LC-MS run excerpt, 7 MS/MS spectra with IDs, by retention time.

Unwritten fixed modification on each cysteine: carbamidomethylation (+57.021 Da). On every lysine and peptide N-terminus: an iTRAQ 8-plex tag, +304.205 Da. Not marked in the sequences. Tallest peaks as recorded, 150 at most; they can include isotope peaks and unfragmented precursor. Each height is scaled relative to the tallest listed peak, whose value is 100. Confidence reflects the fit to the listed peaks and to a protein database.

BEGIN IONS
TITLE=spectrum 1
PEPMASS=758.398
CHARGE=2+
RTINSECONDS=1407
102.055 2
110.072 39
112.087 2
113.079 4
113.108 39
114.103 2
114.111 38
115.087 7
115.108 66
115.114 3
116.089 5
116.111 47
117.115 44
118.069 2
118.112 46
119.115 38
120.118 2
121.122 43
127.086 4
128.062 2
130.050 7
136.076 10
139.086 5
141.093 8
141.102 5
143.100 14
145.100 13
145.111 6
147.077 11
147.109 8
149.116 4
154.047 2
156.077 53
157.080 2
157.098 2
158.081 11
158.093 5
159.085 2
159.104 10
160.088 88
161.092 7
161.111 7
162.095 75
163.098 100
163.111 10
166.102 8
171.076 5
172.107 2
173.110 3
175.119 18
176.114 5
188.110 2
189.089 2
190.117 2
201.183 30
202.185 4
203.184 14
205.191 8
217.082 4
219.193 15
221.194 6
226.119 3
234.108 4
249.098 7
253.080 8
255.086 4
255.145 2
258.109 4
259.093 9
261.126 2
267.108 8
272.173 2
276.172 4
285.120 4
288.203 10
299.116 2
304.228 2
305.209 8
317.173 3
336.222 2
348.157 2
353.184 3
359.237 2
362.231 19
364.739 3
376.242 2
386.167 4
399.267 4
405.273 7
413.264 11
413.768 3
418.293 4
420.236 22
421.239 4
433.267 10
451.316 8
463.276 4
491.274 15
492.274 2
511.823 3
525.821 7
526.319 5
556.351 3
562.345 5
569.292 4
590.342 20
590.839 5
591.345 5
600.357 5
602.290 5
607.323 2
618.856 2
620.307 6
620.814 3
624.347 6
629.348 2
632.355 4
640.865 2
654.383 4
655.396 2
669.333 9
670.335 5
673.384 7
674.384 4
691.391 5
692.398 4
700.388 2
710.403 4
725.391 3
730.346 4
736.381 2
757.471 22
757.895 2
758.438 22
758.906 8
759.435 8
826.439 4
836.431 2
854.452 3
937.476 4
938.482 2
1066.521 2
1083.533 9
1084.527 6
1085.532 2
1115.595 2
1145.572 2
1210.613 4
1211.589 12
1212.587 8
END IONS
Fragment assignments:
175.119 → y(1)
272.173 → y(2)
624.347 → y(6)
725.391 → y(7)
826.439 → y(8)
1083.533 → y(10)
362.231 → b(1)
433.267 → b(2)
158.093 → y(1)-NH3
255.145 → y(2)-NH3
607.323 → y(6)-NH3
405.273 → a(2)
112.087 → immonium R-NH3
113.108 → reporter
114.103 → reporter
114.111 → reporter
115.108 → reporter
115.114 → reporter
116.111 → reporter
117.115 → reporter
118.112 → reporter
119.115 → reporter
120.118 → reporter
121.122 → reporter
Rank 1: GAPCTTPPSAPR
P(correct): 90%
Could also be: n/a

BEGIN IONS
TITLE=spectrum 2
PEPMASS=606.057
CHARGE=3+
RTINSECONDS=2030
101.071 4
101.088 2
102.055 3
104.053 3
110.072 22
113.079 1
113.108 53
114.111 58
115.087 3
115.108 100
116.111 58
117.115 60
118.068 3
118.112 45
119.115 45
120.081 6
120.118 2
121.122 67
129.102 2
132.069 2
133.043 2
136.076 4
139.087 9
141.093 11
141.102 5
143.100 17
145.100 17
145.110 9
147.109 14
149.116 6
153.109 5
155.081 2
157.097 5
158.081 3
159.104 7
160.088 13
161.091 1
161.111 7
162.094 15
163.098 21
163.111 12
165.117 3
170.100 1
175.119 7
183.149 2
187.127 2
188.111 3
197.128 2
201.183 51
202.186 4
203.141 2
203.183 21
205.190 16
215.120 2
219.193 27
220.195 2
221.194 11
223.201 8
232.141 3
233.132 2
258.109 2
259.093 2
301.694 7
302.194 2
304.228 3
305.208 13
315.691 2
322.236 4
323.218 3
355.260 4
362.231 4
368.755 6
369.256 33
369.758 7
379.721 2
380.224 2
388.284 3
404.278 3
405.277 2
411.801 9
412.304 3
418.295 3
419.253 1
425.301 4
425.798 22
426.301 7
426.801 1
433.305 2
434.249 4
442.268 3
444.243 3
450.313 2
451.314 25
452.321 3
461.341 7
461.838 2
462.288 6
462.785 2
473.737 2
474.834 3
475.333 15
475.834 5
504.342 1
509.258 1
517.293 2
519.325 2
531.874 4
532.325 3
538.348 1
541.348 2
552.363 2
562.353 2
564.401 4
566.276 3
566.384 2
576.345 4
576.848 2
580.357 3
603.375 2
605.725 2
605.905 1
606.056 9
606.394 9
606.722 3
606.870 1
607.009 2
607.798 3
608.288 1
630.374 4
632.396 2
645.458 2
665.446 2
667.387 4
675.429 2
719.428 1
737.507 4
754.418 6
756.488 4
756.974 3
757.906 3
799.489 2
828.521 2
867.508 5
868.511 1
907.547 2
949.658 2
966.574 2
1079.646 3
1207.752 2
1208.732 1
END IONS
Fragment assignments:
451.314 → y(1)
580.357 → y(2)
667.387 → y(3)
754.418 → y(4)
867.508 → y(5)
966.574 → y(6)
1079.646 → y(7)
737.507 → b(1)
369.256 → b(1) 2+
425.798 → b(2) 2+
949.658 → b(3)
475.333 → b(3) 2+
531.874 → b(4) 2+
433.305 → y(1)-H2O
566.384 → b(5)-H2O 2+
606.056 → prec 3+
102.055 → immonium E
305.208 → tag ion
113.108 → reporter
114.111 → reporter
115.108 → reporter
116.111 → reporter
117.115 → reporter
118.112 → reporter
119.115 → reporter
120.118 → reporter
121.122 → reporter
369.758 → b(1) 2+ isotope
426.301 → b(2) 2+ isotope
426.801 → b(2) 2+ 2nd isotope
452.321 → y(1) isotope
475.834 → b(3) 2+ isotope
606.394 → prec 3+ isotope
868.511 → y(5) isotope
Rank 1: KLVLSSEK
P(correct): 99%
Could also be: n/a

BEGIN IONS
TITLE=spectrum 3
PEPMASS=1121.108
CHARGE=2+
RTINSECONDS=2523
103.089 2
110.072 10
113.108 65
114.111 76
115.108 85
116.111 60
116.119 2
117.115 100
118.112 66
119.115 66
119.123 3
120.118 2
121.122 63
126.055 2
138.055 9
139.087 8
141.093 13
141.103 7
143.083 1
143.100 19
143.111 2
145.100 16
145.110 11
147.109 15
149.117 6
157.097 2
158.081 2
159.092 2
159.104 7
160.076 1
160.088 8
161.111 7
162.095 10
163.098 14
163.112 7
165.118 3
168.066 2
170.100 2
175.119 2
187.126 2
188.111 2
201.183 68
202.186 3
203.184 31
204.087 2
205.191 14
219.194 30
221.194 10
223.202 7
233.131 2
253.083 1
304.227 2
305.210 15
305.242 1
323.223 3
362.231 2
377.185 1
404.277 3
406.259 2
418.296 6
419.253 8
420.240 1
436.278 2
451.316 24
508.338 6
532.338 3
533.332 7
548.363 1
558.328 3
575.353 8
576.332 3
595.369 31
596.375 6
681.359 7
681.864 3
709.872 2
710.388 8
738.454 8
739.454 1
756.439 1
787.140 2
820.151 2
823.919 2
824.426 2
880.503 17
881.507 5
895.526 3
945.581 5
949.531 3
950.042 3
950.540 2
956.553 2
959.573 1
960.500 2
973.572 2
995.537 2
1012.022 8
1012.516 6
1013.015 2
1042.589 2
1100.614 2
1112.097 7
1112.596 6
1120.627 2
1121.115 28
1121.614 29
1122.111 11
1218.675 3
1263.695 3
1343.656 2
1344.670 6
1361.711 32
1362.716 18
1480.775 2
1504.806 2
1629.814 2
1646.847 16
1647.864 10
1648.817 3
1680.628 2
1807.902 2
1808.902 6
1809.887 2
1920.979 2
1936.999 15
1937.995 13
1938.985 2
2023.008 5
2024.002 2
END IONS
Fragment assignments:
451.316 → y(1)
508.338 → y(2)
595.369 → y(3)
710.388 → y(4)
880.503 → y(6)
995.537 → y(7)
419.253 → b(1)
575.353 → b(2)
973.572 → b(6)
1361.711 → b(9)
681.359 → b(9) 2+
709.872 → b(10) 2+
1646.847 → b(12)
823.919 → b(12) 2+
1648.817 → y(13)-H2O
558.328 → b(2)-NH3
756.439 → b(4)-NH3
956.553 → b(6)-NH3
1042.589 → b(7)-H2O
1344.670 → b(9)-NH3
1629.814 → b(12)-NH3
945.581 → a(6)
1112.097 → prec-H2O 2+
159.092 → immonium W
305.210 → tag ion
113.108 → reporter
114.111 → reporter
115.108 → reporter
116.111 → reporter
116.119 → reporter
117.115 → reporter
118.112 → reporter
119.115 → reporter
120.118 → reporter
121.122 → reporter
596.375 → y(3) isotope
681.864 → b(9) 2+ isotope
824.426 → b(12) 2+ isotope
881.507 → y(6) isotope
1112.596 → prec-H2O 2+ isotope
1362.716 → b(9) isotope
Rank 1: NRPTSISWDGLDSGK
P(correct): 99%
Could also be: n/a

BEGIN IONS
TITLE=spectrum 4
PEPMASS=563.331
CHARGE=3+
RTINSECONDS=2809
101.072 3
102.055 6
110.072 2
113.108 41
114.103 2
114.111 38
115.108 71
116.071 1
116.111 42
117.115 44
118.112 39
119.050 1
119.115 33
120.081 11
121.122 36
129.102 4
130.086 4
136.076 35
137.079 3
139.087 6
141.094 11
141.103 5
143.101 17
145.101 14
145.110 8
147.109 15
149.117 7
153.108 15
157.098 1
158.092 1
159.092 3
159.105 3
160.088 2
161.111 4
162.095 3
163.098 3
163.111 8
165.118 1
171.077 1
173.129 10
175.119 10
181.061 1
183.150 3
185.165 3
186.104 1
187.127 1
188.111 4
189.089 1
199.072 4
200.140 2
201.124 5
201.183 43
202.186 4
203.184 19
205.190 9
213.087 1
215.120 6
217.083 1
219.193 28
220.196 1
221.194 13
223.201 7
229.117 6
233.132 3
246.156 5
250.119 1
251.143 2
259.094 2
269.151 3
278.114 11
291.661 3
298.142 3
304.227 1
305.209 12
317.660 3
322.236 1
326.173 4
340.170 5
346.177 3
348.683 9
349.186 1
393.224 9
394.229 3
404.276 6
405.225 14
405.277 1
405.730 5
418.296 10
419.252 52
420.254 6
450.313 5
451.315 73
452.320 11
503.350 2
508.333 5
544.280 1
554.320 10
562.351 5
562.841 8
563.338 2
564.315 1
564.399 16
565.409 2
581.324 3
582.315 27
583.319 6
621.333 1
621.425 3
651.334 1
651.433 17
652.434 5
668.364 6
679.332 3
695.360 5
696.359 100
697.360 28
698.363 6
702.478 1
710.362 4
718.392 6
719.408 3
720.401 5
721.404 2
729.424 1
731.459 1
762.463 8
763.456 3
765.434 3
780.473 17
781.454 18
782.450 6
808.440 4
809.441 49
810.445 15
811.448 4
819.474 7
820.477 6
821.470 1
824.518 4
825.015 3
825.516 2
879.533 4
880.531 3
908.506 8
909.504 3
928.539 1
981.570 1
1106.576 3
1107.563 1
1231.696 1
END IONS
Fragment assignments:
451.315 → y(1)
651.433 → y(3)
780.473 → y(4)
879.533 → y(5)
419.252 → b(1)
582.315 → b(2)
696.359 → b(3)
809.441 → b(4)
908.506 → b(5)
762.463 → y(4)-H2O
679.332 → b(3)-NH3
1106.576 → b(7)-H2O
1107.563 → b(7)-NH3
554.320 → a(2)
668.364 → a(3)
173.129 → internal SL-CO
201.124 → internal SL
229.117 → internal VE
278.114 → internal YN
102.055 → immonium E
136.076 → immonium Y
305.209 → tag ion
113.108 → reporter
114.103 → reporter
114.111 → reporter
115.108 → reporter
116.111 → reporter
117.115 → reporter
118.112 → reporter
119.115 → reporter
121.122 → reporter
137.079 → immonium Y isotope
420.254 → b(1) isotope
452.320 → y(1) isotope
583.319 → b(2) isotope
652.434 → y(3) isotope
697.360 → b(3) isotope
698.363 → b(3) 2nd isotope
810.445 → b(4) isotope
811.448 → b(4) 2nd isotope
880.531 → y(5) isotope
909.504 → b(5) isotope
Rank 1: NYNLVESLK
P(correct): 99%
Could also be: n/a

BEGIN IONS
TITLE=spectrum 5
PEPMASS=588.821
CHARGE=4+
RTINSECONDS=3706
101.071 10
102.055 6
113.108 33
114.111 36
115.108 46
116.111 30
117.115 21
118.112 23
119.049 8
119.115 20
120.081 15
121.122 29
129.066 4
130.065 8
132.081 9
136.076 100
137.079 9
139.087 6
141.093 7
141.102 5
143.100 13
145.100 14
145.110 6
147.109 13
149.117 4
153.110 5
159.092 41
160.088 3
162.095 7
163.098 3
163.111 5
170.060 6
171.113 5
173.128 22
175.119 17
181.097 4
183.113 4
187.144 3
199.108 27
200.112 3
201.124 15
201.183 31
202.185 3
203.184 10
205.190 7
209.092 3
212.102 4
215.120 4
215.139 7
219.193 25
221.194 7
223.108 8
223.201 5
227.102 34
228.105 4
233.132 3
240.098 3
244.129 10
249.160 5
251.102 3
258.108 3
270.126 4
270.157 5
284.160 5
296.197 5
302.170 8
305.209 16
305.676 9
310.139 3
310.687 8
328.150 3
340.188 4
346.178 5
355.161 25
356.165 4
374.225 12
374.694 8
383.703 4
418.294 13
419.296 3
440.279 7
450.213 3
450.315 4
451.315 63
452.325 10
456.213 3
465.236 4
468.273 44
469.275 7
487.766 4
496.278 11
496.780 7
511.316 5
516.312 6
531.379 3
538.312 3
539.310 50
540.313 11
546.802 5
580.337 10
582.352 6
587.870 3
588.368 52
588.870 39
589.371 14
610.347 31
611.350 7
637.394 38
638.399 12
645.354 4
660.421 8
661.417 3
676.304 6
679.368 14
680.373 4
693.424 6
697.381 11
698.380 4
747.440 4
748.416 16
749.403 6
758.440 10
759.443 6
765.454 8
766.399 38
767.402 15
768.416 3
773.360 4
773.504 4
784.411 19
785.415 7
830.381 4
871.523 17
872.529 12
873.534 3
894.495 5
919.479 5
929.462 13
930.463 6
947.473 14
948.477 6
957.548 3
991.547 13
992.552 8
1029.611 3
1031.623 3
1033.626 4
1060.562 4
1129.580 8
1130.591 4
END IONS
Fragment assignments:
451.315 → y(1)
637.394 → y(2)
765.454 → y(3)
894.495 → y(4)
991.547 → y(5)
496.278 → y(5) 2+
546.802 → y(6) 2+
468.273 → b(1)
539.310 → b(2)
610.347 → b(3)
697.381 → b(4)
784.411 → b(5)
947.473 → b(6)
1060.562 → b(7)
310.687 → y(2)-NH3 2+
747.440 → y(3)-H2O
487.766 → y(5)-NH3 2+
679.368 → b(4)-H2O
766.399 → b(5)-H2O
929.462 → b(6)-H2O
1129.580 → b(8)-H2O
440.279 → a(1)
511.316 → a(2)
582.352 → a(3)
919.479 → a(6)
171.113 → internal TP-CO
173.128 → internal LS-CO
181.097 → internal TP-H2O
183.113 → internal LS-H2O
187.144 → internal LT-CO
199.108 → internal TP
201.124 → internal LS
209.092 → internal PE-H2O
215.139 → internal LT
223.108 → internal SY-CO
227.102 → internal PE
240.098 → internal EQ-H2O
251.102 → internal SY
258.108 → internal EQ
284.160 → internal SLT-H2O
302.170 → internal SLT
310.139 → internal TPE-H2O
328.150 → internal TPE
355.161 → internal PEQ
101.071 → immonium Q
102.055 → immonium E
136.076 → immonium Y
159.092 → immonium W
305.209 → tag ion
113.108 → reporter
114.111 → reporter
115.108 → reporter
116.111 → reporter
117.115 → reporter
118.112 → reporter
119.115 → reporter
121.122 → reporter
137.079 → immonium Y isotope
200.112 → internal TP isotope
228.105 → internal PE isotope
356.165 → internal PEQ isotope
469.275 → b(1) isotope
496.780 → y(5) 2+ isotope
540.313 → b(2) isotope
611.350 → b(3) isotope
638.399 → y(2) isotope
680.373 → b(4)-H2O isotope
698.380 → b(4) isotope
767.402 → b(5)-H2O isotope
785.415 → b(5) isotope
930.463 → b(6)-H2O isotope
948.477 → b(6) isotope
992.552 → y(5) isotope
1130.591 → b(8)-H2O isotope
Rank 1: YAASSYLSLTPEQWK
P(correct): 99%
Could also be: n/a

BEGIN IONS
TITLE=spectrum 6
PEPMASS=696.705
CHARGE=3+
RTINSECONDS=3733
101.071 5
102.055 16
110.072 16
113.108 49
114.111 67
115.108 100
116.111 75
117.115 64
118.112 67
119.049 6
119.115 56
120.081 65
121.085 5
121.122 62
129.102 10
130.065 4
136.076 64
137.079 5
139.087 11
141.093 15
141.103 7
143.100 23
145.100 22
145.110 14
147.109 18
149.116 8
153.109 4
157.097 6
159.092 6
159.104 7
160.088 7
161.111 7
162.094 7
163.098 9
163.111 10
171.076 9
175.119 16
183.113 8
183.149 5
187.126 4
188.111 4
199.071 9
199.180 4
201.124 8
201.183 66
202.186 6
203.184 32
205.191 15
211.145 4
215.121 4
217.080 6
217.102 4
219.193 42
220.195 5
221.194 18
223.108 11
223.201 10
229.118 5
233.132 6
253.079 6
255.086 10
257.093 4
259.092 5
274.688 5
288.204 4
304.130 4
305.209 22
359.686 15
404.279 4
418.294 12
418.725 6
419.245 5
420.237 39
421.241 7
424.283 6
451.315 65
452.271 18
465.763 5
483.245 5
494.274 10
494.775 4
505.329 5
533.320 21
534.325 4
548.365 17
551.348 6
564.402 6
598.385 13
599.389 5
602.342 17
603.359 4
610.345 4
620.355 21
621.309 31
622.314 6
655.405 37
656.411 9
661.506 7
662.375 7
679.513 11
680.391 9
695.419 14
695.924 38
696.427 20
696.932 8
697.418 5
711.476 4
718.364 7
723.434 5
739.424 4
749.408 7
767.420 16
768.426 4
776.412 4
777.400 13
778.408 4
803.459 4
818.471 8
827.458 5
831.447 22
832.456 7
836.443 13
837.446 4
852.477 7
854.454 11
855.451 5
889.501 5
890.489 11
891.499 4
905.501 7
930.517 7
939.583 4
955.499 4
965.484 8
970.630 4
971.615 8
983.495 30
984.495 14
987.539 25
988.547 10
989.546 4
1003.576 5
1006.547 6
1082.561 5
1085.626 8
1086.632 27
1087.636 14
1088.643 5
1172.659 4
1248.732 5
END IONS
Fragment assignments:
451.315 → y(1)
598.385 → y(2)
655.405 → y(3)
818.471 → y(4)
905.501 → y(5)
1006.547 → y(6)
420.237 → b(1)
533.320 → b(2)
620.355 → b(3)
767.420 → b(4)
854.454 → b(5)
983.495 → b(6)
1082.561 → b(7)
602.342 → b(3)-H2O
749.408 → b(4)-H2O
836.443 → b(5)-H2O
965.484 → b(6)-H2O
505.329 → a(2)
739.424 → a(4)
955.499 → a(6)
102.055 → immonium E
136.076 → immonium Y
305.209 → tag ion
113.108 → reporter
114.111 → reporter
115.108 → reporter
116.111 → reporter
117.115 → reporter
118.112 → reporter
119.115 → reporter
121.122 → reporter
137.079 → immonium Y isotope
421.241 → b(1) isotope
534.325 → b(2) isotope
599.389 → y(2) isotope
656.411 → y(3) isotope
768.426 → b(4) isotope
837.446 → b(5)-H2O isotope
855.451 → b(5) isotope
984.495 → b(6) isotope
Rank 1: DLSFSEVTSYGFK
P(correct): 99%
Could also be: n/a

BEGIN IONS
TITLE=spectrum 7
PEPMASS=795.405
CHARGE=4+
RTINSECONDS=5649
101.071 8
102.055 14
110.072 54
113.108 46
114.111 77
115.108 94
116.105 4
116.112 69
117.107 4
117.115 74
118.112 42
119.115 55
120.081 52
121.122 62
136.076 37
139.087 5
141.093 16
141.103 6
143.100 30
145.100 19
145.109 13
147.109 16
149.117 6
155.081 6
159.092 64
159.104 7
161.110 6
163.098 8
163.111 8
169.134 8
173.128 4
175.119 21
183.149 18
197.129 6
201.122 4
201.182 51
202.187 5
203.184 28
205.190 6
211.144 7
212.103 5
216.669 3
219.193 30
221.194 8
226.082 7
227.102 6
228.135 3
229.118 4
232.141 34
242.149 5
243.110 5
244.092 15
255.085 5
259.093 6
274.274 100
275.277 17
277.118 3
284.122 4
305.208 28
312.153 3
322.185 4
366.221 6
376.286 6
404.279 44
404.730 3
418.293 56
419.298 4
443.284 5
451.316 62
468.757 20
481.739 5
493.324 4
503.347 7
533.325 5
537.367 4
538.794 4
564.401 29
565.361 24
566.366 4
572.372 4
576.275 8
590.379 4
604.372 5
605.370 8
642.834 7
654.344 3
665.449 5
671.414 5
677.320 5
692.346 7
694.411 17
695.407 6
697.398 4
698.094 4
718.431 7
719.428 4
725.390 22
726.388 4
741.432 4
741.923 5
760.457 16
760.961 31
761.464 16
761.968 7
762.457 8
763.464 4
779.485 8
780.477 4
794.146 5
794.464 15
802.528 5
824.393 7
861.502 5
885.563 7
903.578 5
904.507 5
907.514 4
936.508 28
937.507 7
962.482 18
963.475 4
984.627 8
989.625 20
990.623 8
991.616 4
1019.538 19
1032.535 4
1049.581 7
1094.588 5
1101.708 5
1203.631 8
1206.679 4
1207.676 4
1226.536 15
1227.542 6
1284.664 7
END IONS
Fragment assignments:
175.119 → y(1)
232.141 → y(2)
576.275 → y(6)
677.320 → y(7)
824.393 → y(8)
1226.536 → y(12)
418.293 → b(1)
565.361 → b(2)
694.411 → b(3)
936.508 → b(5)
1049.581 → b(6)
537.367 → a(2)
244.092 → internal ADG
284.122 → internal GPE
322.185 → internal IAH
101.071 → immonium Q
102.055 → immonium E
110.072 → immonium H
113.108 → reporter
114.111 → reporter
115.108 → reporter
116.105 → reporter
116.112 → reporter
117.107 → reporter
117.115 → reporter
118.112 → reporter
119.115 → reporter
121.122 → reporter
419.298 → b(1) isotope
566.366 → b(2) isotope
937.507 → b(5) isotope
1227.542 → y(12) isotope
Rank 1: LFENQLVGPESIAHIGDVMFTGTADGR
P(correct): 90%
Could also be: n/a

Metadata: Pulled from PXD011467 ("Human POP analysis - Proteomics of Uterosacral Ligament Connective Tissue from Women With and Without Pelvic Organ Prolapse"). The sample under study is from Homo sapiens. Experimental condition: material: uterosacral ligament connective tissue. The peptides come from proteins digested with trypsin. Spectra from Q Exactive.